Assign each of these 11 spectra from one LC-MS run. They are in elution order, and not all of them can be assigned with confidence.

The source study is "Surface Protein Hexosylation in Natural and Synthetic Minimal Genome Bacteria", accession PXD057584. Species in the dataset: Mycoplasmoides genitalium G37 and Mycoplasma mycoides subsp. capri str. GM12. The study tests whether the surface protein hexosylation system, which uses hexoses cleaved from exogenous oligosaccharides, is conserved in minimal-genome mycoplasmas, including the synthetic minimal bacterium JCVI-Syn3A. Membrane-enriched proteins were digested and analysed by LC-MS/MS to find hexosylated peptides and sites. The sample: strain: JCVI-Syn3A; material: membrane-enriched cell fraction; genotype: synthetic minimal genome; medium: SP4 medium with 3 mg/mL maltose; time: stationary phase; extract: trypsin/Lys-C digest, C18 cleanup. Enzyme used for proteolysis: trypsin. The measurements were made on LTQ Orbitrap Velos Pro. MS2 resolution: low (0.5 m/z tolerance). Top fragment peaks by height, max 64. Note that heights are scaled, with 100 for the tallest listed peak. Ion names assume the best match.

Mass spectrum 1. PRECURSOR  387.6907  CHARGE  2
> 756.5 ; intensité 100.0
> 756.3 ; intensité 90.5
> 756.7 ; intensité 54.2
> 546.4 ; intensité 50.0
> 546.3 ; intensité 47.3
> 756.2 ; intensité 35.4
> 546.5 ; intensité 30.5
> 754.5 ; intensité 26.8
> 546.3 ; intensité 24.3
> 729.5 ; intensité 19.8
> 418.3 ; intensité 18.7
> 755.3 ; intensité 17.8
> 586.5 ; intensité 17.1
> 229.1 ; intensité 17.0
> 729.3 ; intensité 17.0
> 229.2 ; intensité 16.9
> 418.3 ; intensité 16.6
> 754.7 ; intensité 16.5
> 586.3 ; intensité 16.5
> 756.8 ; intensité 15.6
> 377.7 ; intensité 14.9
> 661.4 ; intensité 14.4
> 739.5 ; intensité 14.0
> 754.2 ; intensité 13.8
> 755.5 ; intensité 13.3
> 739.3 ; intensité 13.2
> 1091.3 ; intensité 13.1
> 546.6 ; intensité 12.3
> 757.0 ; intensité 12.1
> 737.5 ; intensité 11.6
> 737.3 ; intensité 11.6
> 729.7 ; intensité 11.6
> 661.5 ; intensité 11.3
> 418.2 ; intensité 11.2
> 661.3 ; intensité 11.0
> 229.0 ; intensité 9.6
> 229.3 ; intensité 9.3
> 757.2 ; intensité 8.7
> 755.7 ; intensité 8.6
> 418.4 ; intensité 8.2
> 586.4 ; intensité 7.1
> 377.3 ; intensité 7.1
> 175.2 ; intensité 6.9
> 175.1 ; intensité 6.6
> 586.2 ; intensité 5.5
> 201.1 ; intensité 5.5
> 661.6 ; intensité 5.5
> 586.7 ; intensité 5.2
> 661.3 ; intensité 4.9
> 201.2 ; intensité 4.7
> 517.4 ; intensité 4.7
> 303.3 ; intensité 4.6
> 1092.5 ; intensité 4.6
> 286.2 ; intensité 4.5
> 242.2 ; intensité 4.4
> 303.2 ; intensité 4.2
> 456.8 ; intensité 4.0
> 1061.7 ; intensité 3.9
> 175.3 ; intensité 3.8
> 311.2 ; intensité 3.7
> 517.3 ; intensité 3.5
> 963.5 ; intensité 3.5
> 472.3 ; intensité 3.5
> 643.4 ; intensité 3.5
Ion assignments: y1 = 175.2, y3 = 303.3, y4 = 418.3, y6 = 546.4, y7 = 661.4, b2 = 229.1, y7-H2O = 643.4, a2 = 201.2
ID: IDGADAGR - likely

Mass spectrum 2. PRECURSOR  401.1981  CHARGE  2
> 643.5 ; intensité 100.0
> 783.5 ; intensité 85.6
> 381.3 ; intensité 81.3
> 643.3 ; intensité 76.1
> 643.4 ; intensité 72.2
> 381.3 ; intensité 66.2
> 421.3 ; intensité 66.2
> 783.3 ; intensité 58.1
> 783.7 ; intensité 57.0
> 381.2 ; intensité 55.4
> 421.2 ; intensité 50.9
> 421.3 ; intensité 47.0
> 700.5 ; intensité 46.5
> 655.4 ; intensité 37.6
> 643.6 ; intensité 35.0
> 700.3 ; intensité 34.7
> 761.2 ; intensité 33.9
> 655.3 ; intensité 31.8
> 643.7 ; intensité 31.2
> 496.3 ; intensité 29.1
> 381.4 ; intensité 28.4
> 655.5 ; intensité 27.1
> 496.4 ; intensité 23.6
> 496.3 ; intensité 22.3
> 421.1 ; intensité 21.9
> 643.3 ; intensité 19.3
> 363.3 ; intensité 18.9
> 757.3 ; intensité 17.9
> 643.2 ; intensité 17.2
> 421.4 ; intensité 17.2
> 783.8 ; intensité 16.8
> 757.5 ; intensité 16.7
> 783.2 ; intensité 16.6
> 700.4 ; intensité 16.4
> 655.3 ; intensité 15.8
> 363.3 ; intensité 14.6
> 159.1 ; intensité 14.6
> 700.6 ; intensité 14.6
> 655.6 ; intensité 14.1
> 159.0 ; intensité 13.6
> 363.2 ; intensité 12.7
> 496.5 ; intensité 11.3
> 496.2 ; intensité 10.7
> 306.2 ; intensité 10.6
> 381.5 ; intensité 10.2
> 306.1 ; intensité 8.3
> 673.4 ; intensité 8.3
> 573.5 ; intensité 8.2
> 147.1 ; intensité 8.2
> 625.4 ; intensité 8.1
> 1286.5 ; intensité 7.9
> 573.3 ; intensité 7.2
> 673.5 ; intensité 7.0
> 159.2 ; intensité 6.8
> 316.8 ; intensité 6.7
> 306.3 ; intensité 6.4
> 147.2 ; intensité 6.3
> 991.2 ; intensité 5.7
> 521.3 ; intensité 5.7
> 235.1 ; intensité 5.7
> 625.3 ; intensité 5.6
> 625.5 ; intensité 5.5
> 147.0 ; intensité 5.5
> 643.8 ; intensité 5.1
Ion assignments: y1 = 147.1, y3 = 381.3, y4 = 496.3, y5 = 643.5, y6 = 700.5, b2 = 159.1, b3 = 306.2, b4 = 421.3, b6 = 655.4, y3-H2O = 363.3, y5-H2O = 625.4
ID: TGFDPHK - likely

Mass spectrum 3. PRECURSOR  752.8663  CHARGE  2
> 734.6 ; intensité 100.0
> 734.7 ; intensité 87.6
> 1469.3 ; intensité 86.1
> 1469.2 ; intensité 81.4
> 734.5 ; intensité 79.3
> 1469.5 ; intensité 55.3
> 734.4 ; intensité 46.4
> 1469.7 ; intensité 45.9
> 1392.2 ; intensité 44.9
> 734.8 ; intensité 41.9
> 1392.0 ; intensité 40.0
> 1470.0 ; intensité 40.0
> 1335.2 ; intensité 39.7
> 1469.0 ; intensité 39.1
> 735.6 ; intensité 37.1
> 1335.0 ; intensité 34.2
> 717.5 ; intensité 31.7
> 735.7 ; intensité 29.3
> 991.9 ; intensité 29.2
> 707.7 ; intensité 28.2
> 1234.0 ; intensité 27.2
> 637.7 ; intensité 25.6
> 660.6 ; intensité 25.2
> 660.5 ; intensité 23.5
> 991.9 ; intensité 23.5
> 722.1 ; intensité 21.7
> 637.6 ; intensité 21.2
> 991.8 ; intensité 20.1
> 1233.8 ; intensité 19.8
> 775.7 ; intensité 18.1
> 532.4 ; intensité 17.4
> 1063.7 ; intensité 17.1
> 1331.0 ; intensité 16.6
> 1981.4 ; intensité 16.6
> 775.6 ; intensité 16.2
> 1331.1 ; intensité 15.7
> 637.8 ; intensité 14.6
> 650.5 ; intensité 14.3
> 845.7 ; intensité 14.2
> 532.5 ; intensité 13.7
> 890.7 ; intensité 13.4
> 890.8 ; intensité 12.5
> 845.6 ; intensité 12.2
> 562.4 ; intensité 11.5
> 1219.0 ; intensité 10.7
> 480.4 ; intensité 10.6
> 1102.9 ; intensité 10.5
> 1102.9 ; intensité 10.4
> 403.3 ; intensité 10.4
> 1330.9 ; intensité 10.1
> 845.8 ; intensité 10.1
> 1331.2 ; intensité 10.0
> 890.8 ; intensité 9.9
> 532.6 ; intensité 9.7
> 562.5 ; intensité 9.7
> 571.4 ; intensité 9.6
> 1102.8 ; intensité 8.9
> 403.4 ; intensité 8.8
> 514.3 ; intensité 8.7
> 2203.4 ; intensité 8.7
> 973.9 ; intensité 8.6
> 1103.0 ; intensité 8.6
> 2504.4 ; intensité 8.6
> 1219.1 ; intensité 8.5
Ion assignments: y3 = 403.3, y4 = 532.4, y5 = 660.6, y6 = 775.7, y7 = 890.7, y8 = 991.9, y10 = 1234.0, y11 = 1335.0, y12 = 1392.0, b8 = 845.7, b9 = 973.9, b10 = 1102.9, b12 = 1331.0
ID: IGTNQTDDKELDR - very likely
Modified residues: none | Calculated mass: 1503.7165 Da | Matched intensity: 16%

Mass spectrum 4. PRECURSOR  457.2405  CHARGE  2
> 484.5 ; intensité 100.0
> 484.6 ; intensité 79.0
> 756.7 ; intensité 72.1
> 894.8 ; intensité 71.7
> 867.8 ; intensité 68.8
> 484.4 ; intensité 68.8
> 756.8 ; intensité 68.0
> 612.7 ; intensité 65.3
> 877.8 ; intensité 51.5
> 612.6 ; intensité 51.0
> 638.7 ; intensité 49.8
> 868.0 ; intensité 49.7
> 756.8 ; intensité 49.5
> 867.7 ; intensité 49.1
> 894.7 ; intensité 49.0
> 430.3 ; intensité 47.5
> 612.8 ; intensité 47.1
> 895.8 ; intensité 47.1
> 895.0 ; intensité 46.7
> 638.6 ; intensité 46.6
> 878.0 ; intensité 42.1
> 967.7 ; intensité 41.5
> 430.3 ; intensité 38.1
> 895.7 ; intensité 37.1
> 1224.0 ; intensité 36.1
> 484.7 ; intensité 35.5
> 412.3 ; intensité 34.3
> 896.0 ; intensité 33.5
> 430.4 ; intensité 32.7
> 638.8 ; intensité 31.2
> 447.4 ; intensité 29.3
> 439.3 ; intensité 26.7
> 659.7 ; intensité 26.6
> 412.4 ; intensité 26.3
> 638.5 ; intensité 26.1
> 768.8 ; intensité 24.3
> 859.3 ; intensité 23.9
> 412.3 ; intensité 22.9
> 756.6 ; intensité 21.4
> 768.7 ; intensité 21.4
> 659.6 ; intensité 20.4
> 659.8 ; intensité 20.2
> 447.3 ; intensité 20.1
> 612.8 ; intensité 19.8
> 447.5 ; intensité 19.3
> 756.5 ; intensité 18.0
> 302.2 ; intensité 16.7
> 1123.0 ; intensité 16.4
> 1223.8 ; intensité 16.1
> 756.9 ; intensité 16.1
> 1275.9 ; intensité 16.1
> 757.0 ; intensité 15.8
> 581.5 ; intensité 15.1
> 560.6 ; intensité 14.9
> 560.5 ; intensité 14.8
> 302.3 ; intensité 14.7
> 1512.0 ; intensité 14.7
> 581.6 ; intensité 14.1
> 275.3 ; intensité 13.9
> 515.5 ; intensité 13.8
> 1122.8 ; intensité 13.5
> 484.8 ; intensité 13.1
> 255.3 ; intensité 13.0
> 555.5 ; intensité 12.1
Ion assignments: y4 = 484.5, y5 = 555.5, y6 = 612.7, b3 = 302.2, b5 = 430.3, b5-H2O = 412.3
ID: DGEGAPVIR - toss-up

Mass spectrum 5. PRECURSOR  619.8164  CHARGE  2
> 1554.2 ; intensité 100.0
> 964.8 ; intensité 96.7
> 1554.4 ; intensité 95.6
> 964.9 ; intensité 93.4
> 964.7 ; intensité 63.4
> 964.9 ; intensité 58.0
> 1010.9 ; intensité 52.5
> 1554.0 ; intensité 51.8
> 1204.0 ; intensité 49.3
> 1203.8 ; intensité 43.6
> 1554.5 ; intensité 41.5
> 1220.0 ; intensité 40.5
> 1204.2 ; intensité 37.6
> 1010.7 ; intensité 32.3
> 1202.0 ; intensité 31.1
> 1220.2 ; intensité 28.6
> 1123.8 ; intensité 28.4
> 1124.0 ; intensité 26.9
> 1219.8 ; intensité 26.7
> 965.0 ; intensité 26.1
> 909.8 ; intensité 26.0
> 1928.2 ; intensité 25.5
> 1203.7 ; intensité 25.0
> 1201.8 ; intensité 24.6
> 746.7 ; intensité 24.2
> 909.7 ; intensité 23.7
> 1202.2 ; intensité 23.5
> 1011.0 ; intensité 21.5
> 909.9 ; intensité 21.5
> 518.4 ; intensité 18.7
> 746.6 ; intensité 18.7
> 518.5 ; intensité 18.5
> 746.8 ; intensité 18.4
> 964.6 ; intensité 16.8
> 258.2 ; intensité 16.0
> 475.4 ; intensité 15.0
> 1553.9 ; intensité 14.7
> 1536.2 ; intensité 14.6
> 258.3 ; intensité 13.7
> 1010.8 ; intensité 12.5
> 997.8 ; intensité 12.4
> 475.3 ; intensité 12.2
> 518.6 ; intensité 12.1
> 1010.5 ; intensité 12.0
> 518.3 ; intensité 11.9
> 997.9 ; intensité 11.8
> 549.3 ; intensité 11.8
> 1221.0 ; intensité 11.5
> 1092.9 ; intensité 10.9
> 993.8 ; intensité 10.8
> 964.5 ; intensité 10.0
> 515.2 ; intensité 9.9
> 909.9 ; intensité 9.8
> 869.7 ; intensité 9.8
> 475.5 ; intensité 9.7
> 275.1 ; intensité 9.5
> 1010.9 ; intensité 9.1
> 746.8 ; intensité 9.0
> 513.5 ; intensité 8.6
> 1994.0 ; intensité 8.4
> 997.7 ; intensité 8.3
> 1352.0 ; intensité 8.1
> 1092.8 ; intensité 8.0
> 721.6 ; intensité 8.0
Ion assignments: y4 = 518.4, y6 = 746.7, y7 = 909.8, y8 = 1010.9, y9 = 1123.8, b6 = 721.6, b8 = 964.8, b9 = 1092.9, y8-NH3 = 993.8, b4-H2O = 475.4
ID: DLTYIDKDQK - very likely
Modified residues: none | Calculated mass: 1237.6190 Da | Matched intensity: 18%

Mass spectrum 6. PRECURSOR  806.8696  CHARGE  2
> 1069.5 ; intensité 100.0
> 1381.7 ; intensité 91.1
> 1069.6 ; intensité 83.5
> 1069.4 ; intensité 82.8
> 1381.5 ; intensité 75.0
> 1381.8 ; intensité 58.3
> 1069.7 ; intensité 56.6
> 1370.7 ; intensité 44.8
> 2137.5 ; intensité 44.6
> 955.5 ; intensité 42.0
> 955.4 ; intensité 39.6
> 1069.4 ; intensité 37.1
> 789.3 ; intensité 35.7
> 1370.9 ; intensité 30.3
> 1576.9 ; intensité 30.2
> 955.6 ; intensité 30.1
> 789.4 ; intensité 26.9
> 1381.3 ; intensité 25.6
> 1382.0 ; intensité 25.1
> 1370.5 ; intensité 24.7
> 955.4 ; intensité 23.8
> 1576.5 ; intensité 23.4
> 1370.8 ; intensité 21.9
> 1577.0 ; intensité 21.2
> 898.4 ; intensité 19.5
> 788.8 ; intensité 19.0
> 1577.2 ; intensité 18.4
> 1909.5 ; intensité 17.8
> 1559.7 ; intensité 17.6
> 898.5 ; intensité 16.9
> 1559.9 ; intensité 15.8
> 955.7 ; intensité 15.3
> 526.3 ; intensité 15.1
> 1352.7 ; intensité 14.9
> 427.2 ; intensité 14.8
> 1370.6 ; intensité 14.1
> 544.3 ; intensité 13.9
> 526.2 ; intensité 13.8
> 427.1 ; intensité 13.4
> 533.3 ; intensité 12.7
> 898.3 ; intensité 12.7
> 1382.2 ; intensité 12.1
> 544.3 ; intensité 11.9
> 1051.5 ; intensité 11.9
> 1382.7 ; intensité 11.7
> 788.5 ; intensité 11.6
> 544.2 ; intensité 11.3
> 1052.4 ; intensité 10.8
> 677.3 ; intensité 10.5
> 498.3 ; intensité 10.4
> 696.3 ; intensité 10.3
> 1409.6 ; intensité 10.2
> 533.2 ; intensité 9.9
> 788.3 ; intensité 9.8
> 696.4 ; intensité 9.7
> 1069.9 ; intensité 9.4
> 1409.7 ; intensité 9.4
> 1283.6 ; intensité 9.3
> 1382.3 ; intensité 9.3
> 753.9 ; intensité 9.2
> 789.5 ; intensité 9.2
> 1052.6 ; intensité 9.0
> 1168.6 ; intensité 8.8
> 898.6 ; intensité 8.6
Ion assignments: y5 = 533.3, y6 = 696.3, y8 = 898.4, y9 = 955.5, y10 = 1069.5, y11 = 1168.6, y12 = 1283.6, y13 = 1370.7, b5 = 544.3, b13 = 1409.6, y10-H2O = 1051.5, y13-H2O = 1352.7, b4-H2O = 427.2, b5-H2O = 526.3
ID: EISDVNGSDYSLEGK - near certain
Modified residues: none | Calculated mass: 1611.7264 Da | Matched intensity: 21%

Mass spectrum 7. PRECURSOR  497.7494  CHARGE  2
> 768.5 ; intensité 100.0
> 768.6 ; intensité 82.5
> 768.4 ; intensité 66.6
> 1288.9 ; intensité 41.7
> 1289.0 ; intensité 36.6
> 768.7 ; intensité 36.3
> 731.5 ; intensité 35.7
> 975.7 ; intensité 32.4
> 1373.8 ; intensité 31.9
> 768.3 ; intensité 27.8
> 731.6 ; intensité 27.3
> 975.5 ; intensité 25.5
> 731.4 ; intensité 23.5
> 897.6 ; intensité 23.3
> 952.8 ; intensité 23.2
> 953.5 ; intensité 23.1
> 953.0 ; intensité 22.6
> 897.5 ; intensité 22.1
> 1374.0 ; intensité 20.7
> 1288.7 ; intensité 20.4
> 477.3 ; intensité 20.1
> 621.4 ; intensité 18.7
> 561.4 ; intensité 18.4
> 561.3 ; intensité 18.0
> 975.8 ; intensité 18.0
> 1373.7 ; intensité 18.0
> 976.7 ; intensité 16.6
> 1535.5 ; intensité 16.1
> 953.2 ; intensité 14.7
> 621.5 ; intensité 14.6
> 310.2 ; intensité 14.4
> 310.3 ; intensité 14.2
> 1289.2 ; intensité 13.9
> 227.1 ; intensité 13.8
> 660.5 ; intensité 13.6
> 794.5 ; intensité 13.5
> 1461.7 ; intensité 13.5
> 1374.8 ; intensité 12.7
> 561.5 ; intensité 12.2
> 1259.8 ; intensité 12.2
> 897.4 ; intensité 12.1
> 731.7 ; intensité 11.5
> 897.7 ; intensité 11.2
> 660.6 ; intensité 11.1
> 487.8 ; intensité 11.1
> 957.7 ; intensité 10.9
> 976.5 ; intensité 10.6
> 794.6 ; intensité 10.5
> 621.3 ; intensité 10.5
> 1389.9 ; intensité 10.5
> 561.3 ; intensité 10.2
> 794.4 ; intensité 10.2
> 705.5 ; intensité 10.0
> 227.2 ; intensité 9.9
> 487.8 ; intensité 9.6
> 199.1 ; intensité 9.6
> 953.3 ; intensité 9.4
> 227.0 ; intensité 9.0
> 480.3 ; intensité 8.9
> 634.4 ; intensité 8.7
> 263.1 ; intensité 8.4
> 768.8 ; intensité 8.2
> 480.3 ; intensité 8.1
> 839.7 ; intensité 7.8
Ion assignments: y5 = 621.4, y6 = 768.5, y7 = 897.6, b2 = 227.1, a2 = 199.1
ID: PEFIEMTK - toss-up

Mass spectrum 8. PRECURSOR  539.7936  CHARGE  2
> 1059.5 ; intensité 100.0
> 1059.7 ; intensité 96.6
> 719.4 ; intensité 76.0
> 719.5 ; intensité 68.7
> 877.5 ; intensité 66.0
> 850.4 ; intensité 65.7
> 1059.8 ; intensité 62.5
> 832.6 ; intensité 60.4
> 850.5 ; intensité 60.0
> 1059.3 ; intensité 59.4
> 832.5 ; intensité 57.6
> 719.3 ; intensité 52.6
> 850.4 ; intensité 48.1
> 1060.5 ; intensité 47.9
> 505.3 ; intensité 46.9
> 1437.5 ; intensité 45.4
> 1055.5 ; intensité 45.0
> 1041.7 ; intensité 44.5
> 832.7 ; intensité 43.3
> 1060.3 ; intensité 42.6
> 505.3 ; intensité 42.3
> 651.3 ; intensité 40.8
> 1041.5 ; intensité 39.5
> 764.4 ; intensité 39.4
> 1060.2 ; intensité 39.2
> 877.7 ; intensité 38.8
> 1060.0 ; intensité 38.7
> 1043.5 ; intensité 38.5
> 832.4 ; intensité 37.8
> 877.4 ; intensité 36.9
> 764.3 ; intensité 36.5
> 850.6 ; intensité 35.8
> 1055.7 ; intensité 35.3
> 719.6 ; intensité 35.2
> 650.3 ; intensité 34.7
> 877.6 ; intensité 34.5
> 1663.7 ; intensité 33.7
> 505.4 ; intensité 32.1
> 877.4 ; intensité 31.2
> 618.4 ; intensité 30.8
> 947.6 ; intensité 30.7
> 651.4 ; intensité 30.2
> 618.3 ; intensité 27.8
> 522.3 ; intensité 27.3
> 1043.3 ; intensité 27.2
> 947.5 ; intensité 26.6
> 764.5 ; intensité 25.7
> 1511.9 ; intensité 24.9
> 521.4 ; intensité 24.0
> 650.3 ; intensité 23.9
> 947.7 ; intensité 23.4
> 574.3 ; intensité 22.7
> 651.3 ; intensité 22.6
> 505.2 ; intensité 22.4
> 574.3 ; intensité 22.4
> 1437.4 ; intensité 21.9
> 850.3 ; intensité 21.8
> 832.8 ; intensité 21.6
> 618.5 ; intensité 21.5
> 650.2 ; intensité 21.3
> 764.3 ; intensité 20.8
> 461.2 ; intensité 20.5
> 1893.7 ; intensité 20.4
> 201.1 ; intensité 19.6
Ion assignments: y5 = 505.3, y6 = 618.4, y7 = 719.4, y8 = 832.6, y9 = 947.6, b4 = 461.2, b5 = 574.3, y2-NH3 = 201.1
ID: MDITIVTSAK - very likely
Modified residues: none | Calculated mass: 1077.5740 Da | Matched intensity: 12%

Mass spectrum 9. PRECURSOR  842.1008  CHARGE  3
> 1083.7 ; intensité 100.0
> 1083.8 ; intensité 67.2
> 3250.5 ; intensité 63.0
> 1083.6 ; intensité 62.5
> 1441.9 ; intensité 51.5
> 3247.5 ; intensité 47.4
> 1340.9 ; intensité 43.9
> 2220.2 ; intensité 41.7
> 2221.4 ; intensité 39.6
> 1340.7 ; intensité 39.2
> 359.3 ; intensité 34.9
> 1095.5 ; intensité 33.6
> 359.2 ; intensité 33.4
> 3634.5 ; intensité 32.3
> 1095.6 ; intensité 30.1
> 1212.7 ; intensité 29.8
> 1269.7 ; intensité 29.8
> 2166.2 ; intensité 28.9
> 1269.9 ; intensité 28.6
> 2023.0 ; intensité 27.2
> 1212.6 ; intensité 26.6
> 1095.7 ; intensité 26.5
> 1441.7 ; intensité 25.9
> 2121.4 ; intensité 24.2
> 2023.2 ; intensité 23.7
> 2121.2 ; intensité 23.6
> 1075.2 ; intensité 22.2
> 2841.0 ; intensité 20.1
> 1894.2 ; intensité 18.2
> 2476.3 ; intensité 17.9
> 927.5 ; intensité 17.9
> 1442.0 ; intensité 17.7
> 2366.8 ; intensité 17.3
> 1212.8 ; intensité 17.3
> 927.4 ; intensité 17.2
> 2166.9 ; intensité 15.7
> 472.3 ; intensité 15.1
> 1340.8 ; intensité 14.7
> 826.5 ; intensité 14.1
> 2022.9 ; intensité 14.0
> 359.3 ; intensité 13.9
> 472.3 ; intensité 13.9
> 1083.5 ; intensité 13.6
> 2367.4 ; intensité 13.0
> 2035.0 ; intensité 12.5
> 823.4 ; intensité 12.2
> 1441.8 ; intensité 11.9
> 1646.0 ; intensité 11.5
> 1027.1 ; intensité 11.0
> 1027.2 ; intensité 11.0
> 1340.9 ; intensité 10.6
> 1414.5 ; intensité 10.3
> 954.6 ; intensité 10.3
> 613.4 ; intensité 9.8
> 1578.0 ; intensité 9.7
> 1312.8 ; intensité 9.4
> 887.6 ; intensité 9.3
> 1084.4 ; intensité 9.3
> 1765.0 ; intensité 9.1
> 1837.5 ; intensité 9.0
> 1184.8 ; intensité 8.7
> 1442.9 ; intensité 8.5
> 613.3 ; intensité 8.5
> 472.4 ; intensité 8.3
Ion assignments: y3 = 359.3, y4 = 472.3, y8 = 887.6, y10 = 1083.7, y13 = 1312.8, b5 = 613.4, b8 = 927.5, b11 = 1212.7, b12 = 1269.7, b13 = 1340.9, b14 = 1441.9, b20++ = 1027.1, b21 = 2166.2, y18-H2O = 1765.0, y20-H2O = 2023.0, b10-H2O = 1095.5, b20-H2O = 2035.0, y23++ or y11 = 1184.8
ID: (+57.02)-VEVVEENASVVGATPVSNDVLPSR - long shot

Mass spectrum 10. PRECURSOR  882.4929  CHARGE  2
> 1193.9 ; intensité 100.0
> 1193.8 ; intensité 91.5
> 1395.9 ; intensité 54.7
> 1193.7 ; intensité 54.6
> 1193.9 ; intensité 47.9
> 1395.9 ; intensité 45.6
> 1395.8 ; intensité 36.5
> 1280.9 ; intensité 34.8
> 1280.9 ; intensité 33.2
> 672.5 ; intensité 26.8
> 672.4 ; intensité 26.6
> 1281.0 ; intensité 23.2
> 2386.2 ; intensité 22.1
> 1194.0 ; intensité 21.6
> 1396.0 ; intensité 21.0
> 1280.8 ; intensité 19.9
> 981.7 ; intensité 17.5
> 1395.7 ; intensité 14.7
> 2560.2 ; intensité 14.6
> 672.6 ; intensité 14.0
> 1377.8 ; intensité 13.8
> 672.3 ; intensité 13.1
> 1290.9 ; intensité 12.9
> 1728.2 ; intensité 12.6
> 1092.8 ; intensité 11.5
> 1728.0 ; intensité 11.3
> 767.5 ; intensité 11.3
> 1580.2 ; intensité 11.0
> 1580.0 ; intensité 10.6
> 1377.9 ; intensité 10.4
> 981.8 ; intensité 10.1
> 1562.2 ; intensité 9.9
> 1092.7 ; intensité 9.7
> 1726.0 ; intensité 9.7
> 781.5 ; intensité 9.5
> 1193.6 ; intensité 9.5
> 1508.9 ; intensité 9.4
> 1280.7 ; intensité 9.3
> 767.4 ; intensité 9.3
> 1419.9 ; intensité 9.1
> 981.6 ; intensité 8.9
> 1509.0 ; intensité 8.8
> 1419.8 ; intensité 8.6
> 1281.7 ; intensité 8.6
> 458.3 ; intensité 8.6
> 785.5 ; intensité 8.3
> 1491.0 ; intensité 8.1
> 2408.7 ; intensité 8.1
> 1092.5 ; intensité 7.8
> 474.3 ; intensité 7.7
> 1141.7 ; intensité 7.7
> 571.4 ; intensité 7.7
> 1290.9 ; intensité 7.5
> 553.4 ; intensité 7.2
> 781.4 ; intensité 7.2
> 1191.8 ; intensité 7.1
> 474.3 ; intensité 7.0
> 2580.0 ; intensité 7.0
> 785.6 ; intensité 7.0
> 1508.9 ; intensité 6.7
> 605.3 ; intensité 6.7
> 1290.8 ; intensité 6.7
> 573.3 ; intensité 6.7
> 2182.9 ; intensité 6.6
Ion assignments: y4 = 474.3, y5 = 573.3, y6 = 672.5, y7 = 785.5, y9 = 981.7, y11 = 1193.9, y12 = 1280.9, y13 = 1395.9, y14 = 1508.9, y15 = 1580.2, b6 = 571.4, b11 = 1092.8, b12 = 1191.8, b13 = 1290.9, b14 = 1419.9, y7-H2O = 767.5, y13-H2O = 1377.8, y14-H2O = 1491.0, y15-H2O++ = 781.5, b6-H2O = 553.4
ID: LAAIDSPDPVIVVEPTK - near certain
Modified residues: none | Calculated mass: 1762.9717 Da | Matched intensity: 34%

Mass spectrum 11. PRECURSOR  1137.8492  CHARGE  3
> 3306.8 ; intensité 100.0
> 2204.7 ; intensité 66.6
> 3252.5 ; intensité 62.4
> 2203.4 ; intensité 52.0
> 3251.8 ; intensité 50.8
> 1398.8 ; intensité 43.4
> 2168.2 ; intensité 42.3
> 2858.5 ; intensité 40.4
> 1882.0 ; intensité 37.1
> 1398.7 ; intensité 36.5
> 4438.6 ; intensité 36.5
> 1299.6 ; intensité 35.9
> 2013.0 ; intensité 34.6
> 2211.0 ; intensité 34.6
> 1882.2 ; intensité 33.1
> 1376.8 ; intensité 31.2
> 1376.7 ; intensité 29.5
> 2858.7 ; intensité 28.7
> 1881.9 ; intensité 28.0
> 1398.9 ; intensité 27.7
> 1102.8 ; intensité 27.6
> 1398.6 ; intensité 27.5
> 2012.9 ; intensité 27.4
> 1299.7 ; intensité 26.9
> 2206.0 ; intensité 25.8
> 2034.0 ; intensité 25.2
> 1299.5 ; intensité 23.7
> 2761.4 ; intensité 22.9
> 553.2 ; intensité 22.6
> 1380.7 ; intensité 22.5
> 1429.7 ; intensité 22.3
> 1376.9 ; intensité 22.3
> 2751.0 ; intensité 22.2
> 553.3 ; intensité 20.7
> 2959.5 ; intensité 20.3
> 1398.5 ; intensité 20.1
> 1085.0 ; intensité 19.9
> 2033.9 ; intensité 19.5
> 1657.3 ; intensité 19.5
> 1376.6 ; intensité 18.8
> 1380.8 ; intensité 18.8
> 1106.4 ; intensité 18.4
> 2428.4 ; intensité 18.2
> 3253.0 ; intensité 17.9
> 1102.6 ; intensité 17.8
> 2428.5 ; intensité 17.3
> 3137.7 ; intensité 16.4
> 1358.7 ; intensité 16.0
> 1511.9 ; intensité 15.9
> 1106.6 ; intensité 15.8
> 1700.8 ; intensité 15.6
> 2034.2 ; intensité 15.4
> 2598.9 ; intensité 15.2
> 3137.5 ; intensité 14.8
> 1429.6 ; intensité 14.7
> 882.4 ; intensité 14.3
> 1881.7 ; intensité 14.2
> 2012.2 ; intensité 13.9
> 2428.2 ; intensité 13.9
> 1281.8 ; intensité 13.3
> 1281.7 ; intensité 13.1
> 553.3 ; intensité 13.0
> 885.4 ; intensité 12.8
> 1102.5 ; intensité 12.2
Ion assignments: y4 = 553.2, y7 = 882.4, y11 = 1299.6, y12 = 1398.8, y13 = 1511.9, b11 = 1106.4, b14 = 1376.8, b19 = 2013.0, b23 = 2428.4, b27 = 2858.5, b27++ = 1429.7, y11-H2O = 1281.8, b14-H2O = 1358.7, b18-H2O = 1882.0
ID: NTGGGTVYQDLGNVC(+57.02)YSLIVDNSTDDVDYQK selected as M+1 - very likely
Modified residues: carbamidomethylation on C15 | Calculated mass: 3409.5256 Da | Matched intensity: 22%